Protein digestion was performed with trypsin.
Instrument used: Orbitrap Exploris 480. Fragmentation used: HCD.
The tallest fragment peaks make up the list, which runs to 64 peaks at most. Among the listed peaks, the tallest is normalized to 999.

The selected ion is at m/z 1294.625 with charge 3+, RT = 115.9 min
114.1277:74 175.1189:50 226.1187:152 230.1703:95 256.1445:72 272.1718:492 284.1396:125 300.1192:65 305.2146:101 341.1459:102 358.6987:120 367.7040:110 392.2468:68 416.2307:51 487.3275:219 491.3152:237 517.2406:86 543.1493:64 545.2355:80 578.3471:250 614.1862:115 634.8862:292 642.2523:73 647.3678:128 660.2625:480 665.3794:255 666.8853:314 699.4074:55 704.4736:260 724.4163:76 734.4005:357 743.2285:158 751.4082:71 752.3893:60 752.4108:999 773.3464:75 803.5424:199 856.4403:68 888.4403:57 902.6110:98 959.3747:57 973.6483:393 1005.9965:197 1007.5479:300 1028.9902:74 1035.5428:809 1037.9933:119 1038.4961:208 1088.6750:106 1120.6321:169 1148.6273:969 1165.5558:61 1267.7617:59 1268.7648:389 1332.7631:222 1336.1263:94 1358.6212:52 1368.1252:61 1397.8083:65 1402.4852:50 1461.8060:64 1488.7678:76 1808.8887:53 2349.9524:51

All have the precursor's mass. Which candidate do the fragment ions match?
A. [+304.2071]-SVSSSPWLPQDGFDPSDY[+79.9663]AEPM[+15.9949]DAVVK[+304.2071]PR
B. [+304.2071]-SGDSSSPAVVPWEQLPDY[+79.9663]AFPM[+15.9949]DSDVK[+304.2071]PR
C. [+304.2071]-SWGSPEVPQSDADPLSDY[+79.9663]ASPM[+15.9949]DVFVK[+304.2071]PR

A, [+304.2071]-SVSSSPWLPQDGFDPSDY[+79.9663]AEPM[+15.9949]DAVVK[+304.2071]PR. Matched b and y ions by option: 21 for A, 6 for B and 5 for C.

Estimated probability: 0.95
Marked peaks:
175.1189	y1
272.1718	y2
704.4736	y3
803.5424	y4
902.6110	y5
973.6483	y6
487.3275	y6++
1088.6750	y7
1332.7631	y9
666.8853	y9++
1461.8060	y10
888.4403	y12++
1037.9933	y15++
392.2468	b1
491.3152	b2
578.3471	b3
665.3794	b4
752.4108	b5
1035.5428	b7
1148.6273	b8
1488.7678	b11
1268.7648	y9-CH4SO
634.8862	y9-CH4SO++
1397.8083	y10-CH4SO
856.4403	y12-CH4SO++
1005.9965	y15-CH4SO++
1028.9902	y15-H2O++
1358.6212	y21-H2O++
647.3678	b4-H2O
734.4005	b5-H2O
724.4163	a5
1007.5479	a7
1120.6321	a8
226.1187	int PQ
256.1445	int PW-CO
284.1396	int PW
300.1192	int DPS
341.1459	int PQD
543.1493	int PSDY[+79.9663]
545.2355	int PQDGF
614.1862	int PSDY[+79.9663]A
660.2625	int PQDGFD
743.2285	int PSDY[+79.9663]AE
305.2146	whole tag
1038.4961	y15++ iso1